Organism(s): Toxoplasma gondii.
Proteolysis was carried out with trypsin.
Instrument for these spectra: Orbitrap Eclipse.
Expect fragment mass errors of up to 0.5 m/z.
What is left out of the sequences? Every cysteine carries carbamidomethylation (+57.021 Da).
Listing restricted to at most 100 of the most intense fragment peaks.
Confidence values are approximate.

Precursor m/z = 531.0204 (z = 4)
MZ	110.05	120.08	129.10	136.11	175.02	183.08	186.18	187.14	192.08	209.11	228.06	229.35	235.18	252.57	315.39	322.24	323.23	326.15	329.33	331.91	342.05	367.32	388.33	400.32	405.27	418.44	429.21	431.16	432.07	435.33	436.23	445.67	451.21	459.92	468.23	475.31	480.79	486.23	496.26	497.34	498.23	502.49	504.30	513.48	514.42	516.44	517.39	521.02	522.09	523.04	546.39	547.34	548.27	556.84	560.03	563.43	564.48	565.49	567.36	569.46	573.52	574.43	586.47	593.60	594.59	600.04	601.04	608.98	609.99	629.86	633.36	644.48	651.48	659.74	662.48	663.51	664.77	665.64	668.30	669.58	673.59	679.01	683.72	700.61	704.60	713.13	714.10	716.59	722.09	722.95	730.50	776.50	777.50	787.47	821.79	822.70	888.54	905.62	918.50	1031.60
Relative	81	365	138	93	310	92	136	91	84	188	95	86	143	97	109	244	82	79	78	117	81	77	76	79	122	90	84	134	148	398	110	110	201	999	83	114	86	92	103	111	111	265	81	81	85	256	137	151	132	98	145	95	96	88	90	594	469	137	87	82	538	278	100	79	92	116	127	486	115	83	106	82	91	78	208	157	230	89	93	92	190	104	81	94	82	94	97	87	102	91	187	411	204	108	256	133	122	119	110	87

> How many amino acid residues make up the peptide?
20 amino acid residues.

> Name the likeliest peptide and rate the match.
AHSAHTGAQGLNAENVQLFR, confident, 99%

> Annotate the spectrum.
b10++ = 459.92, y4+ = 563.43, b12++ = 573.52, b13++ = 608.98, y6+ = 776.50, y3+ = 435.33, imm(F) = 120.08, y1+ = 175.02, b11++ = 516.44, y2+ = 322.24, y5+ = 662.48, y6+ isotope = 777.50, b14++ = 673.59, b2+ = 209.11, b15++ or y13++ = 730.50, y7-NH3+ = 888.54, y7+ = 905.62, b7++ or y5++ = 331.91, b10+ = 918.50, y3+ isotope = 436.23, b5-H2O+ = 486.23, b11+ = 1031.60, imm(H) = 110.05, b5+ = 504.30, y10-H2O++ = 593.60

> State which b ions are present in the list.
b2, b5, b10, b11, b12, b13 and b14.

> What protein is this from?
Thioredoxin domain-containing protein (TGME49_266620, A0A125YSV3), residues 41 to 60.

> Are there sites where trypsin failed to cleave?
Zero missed sites.

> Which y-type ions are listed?
y1, y2, y3, y4, y5, y6 and y7.